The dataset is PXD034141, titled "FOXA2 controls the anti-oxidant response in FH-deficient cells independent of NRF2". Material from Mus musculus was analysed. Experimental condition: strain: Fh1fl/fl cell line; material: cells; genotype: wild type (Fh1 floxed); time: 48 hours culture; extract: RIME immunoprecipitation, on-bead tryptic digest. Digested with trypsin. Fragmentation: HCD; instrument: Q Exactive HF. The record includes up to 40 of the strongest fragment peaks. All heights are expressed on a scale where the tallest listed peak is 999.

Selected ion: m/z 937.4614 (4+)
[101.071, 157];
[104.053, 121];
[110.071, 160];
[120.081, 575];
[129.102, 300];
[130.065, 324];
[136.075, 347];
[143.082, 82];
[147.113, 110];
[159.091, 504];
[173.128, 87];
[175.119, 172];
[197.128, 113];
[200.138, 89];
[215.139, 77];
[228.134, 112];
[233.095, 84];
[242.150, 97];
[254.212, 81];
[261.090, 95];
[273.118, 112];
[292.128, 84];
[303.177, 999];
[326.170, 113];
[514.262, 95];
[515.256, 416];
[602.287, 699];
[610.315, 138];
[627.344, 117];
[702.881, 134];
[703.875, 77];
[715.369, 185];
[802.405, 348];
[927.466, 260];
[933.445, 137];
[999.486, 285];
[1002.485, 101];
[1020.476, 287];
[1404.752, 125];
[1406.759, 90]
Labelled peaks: 175.12 is y1, 303.18 is y2, 515.26 is y4, 602.29 is y5, 715.37 is y6, 802.41 is y7, 933.45 is y8, 1020.48 is y9, 273.12 is b3, 610.32 is b6-H2O, 143.08 is int. AA, 197.13 is int. TL-H2O, 200.14 is int. NL-CO, 215.14 is int. TL, 228.13 is int. NL, 242.15 is int. GAL, 101.07 is Imm-Q, 104.05 is Imm-M, 110.07 is Imm-H, 136.08 is Imm-Y, 159.09 is Imm-W
First choice: TGNLQ[Deamidated]LYDLASGTLLETIAAHDGALWSMSLSPDQR isolated at M+1 (moderate, 65%); or TGN[Deamidated]LQLYDLASGTLLETIAAHDGALWSMSLSPDQR isolated at M+1 (very weak, 10%); or something unlisted (very weak, 25%)